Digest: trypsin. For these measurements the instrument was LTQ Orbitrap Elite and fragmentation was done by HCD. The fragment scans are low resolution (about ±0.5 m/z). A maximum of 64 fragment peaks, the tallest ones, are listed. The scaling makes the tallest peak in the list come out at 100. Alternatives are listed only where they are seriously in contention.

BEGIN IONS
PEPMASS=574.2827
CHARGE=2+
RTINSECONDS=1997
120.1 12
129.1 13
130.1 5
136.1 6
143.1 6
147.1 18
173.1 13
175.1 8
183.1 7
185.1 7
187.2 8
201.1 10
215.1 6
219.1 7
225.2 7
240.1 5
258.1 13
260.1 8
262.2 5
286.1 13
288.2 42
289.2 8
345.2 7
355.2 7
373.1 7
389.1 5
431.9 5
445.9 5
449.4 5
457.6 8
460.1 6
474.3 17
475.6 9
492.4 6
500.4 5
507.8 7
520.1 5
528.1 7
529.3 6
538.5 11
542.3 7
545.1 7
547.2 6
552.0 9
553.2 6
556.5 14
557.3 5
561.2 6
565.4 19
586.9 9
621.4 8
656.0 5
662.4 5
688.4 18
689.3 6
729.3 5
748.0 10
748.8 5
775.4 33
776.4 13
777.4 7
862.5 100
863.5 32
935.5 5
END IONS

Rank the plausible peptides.
DGISSDVADLR
How sure: 99%
Other possibilities: none found

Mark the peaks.
173.1 → b2
175.1 → y1
258.1 → a3
286.1 → b3
288.2 → y2
345.2 → a4
355.2 → b4-H2O
373.1 → b4
460.1 → b5
474.3 → y4
565.4 → precursor-H2O++
688.4 → y6
689.3 → y6 isotope
775.4 → y7
776.4 → y7 isotope
862.5 → y8
863.5 → y8 isotope